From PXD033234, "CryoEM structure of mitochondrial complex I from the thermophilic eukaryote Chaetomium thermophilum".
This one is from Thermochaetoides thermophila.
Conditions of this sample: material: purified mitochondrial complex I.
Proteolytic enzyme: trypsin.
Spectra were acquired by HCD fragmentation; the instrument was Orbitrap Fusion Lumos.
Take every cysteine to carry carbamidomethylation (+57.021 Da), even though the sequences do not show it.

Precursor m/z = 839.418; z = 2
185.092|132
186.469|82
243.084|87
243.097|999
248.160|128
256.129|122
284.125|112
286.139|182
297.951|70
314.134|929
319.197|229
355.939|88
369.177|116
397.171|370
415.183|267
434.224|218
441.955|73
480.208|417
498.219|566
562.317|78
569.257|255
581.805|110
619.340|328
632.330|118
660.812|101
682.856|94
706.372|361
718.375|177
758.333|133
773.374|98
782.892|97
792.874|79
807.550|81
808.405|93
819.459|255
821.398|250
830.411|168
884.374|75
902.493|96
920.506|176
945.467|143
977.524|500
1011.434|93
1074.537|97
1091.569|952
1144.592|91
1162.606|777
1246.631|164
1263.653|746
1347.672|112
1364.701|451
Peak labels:
mz,ion
248.160,y2 +TK
319.197,y3 +A
434.224,y4 +D
562.317,y5 +K
619.340,y6 +G
706.372,y7 +S
819.459,y8 +L
920.506,y9 +T
977.524,y10 +G
1091.569,y11 +N
1162.606,y12 +A
581.805,y12++
1263.653,y13 +T
632.330,y13++
1364.701,y14 +T
682.856,y14++
718.375,y15++ +A
782.892,y16++ +E
243.097,b2 +(ac)-AE
314.134,b3 +A
415.183,b4 +T
758.333,b8
902.493,y9-H2O
1074.537,y11-NH3
1144.592,y12-H2O
1246.631,y13-NH3
1347.672,y14-NH3
397.171,b4-H2O
498.219,b5-H2O
569.257,b6-H2O
286.139,a3
830.411,prec-H2O++
Hits:
- (ac)-AEATTANGTLSGKDATK [99%]
Modified residues: acetylation on the N-terminus
Chemical formula: C68H116N20O29
Calculated monoisotopic mass: 1676.8217 Da
Explained intensity: 82%
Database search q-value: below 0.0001
Source protein: tRNA-intron lyase (CTHT_0069270, G0SHA1)
Taxon: Chaetomium thermophilum
Neutral mass: 1676.821 Da
Residues the ladder does not order: T16-K17